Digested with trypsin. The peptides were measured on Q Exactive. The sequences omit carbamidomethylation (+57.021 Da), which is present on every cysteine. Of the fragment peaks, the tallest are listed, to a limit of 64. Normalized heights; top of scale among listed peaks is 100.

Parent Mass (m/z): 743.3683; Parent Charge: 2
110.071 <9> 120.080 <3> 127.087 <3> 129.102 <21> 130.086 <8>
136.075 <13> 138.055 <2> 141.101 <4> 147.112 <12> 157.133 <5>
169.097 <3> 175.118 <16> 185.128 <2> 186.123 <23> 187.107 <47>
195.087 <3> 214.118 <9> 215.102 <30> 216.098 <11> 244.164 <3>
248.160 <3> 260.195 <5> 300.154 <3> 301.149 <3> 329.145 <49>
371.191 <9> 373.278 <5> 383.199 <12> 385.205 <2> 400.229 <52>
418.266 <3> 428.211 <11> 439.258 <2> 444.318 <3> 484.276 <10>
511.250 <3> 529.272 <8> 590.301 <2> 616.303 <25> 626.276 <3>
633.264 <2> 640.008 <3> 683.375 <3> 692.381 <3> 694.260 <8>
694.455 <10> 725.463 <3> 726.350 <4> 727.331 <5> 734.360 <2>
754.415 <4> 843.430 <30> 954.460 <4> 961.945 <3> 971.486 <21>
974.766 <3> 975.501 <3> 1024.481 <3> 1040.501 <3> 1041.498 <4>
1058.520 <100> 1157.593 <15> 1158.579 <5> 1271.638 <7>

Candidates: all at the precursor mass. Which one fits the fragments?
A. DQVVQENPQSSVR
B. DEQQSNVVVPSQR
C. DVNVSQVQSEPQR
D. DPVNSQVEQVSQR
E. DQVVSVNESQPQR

C, i.e. DVNVSQVQSEPQR.

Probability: 99%
Interpreted peaks: 1058.520 (y9), 400.229 (y3), 329.145 (b3), 187.107 (a2), 215.102 (b2), 843.430 (y7), 616.303 (y5), 186.123 (internal-VN-CO), 971.486 (y8), 175.118 (y1), 1157.593 (y10), 383.199 (y3-NH3), 216.098 (internal-SQ), 428.211 (b4), 214.118 (internal-VN), 529.272 (y4), 1271.638 (y11), 727.331 (y6-NH3), 1041.498 (y9-NH3), 954.460 (y8-NH3), 726.350 (y6-H2O), 1040.501 (y9-H2O), 626.276 (b6-NH3), 301.149 (a3), 734.360 (precursor-H2O 2+)